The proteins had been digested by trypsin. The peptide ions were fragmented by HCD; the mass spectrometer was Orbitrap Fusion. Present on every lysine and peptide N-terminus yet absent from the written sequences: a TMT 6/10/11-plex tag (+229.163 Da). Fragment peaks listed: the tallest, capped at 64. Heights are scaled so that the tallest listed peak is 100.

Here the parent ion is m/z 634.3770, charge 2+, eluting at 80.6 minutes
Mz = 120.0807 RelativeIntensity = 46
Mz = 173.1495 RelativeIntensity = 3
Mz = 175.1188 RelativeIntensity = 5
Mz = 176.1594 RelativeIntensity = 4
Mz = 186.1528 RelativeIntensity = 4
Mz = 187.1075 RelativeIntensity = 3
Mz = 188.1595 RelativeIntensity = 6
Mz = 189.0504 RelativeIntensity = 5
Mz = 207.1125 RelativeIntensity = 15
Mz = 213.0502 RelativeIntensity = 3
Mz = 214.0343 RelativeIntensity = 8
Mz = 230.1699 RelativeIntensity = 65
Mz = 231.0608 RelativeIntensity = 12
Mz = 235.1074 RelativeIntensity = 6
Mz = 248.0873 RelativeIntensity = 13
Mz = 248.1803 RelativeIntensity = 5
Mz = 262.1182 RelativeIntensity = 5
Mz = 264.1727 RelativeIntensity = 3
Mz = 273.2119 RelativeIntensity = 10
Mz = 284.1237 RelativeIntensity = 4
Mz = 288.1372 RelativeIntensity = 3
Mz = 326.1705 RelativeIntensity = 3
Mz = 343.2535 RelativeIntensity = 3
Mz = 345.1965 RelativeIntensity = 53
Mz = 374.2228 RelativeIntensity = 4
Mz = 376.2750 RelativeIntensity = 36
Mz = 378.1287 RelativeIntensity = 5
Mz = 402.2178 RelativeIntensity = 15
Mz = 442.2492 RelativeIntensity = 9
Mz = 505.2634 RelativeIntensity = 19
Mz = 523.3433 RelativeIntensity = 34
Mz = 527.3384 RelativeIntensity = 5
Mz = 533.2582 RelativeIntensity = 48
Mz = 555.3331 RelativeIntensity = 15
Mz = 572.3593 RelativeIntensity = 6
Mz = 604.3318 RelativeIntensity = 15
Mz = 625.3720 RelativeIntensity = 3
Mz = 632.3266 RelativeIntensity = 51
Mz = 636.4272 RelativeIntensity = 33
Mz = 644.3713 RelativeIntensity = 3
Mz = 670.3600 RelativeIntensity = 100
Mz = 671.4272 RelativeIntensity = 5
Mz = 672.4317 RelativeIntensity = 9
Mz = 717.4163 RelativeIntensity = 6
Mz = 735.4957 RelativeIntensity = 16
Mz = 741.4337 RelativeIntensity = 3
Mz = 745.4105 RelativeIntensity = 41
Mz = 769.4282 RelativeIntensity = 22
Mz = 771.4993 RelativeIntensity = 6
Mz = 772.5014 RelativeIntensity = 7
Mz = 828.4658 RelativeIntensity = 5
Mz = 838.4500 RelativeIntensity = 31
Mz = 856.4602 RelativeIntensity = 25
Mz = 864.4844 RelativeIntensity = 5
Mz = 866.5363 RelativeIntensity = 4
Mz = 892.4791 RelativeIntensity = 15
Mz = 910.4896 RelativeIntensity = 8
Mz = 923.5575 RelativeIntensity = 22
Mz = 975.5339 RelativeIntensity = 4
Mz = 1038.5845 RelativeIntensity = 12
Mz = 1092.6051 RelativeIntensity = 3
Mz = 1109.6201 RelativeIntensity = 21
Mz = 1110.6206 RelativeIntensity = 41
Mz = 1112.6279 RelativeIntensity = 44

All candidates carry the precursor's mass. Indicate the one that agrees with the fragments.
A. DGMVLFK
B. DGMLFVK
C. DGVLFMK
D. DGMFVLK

DGMVLFK, candidate A. Counting the matched b and y ions gives 12 for A, 8 for B, 6 for C and 8 for D.

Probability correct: 99%
Ions assigned: 120.0807 [immonium F], 230.1699 [intact tag], 288.1372 [int(GMV)], 345.1965 [b1], 374.2228 [a2], 376.2750 [y1], 402.2178 [b2], 505.2634 [a3], 523.3433 [y2], 533.2582 [b3], 604.3318 [a4], 625.3720 [parent-H2O++], 632.3266 [b4], 636.4272 [y3], 717.4163 [a5], 735.4957 [y4], 745.4105 [b5], 864.4844 [a6], 866.5363 [y5], 892.4791 [b6], 923.5575 [y6]